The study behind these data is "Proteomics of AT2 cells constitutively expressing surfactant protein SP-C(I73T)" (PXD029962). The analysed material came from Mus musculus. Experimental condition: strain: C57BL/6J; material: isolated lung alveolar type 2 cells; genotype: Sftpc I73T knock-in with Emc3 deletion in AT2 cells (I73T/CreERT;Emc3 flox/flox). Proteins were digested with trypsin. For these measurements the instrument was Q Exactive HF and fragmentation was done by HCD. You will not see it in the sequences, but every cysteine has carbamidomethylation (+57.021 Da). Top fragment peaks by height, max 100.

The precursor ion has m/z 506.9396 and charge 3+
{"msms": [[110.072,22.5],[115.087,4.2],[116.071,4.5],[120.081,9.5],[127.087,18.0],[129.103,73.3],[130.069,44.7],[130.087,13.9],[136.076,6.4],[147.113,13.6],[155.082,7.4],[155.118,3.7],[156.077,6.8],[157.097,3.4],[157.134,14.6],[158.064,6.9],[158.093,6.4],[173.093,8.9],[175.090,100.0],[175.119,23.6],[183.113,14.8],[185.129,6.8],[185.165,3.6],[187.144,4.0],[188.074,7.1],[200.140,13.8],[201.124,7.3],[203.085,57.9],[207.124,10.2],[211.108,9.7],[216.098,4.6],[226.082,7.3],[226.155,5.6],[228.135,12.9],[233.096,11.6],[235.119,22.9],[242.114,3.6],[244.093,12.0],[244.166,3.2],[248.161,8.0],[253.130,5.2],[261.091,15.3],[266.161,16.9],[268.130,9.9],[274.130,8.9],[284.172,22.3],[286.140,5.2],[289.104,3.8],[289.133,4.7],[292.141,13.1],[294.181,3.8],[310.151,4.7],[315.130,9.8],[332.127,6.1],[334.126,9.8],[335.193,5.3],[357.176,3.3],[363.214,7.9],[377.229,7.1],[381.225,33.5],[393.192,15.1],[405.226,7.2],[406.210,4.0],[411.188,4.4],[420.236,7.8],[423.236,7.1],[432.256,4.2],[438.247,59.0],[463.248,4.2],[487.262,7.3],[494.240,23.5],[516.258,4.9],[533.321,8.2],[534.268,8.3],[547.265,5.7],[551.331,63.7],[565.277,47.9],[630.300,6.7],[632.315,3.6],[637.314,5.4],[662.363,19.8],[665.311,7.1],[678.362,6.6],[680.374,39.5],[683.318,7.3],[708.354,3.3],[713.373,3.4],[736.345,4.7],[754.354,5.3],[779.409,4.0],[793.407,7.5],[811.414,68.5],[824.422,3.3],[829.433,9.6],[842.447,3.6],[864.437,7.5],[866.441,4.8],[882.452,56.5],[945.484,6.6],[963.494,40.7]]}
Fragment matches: y(1) +R (175.119), y(3) +SM (393.192), y(4) +T (494.240), y(5) +A (565.277), y(6) +I (678.362), y(7) +T (779.409), y(8) +S (866.441), y(9) +P (963.494), b(2) +LN (228.135), b(3) +E (357.176), y(1)-17 (158.093), y(2)-17 (289.133), y(5)-18 (547.265), y(9)-18 (945.484), b(2)-17 (211.108), b(4)-17 (411.188), b(8)-17 (824.422), a(2) (200.140)
Likeliest peptide: LNEAKPSTIATSMR
Confidence: 99%
Elemental formula: C63H111N19O22S; Calculated monoisotopic mass: 1517.7872 Da; Share of listed intensity explained: 17%; Protein: Eukaryotic translation initiation factor 6 (Eif6, O55135); Location: 224-237; Species: Mus musculus; Measured neutral mass: 1517.797 Da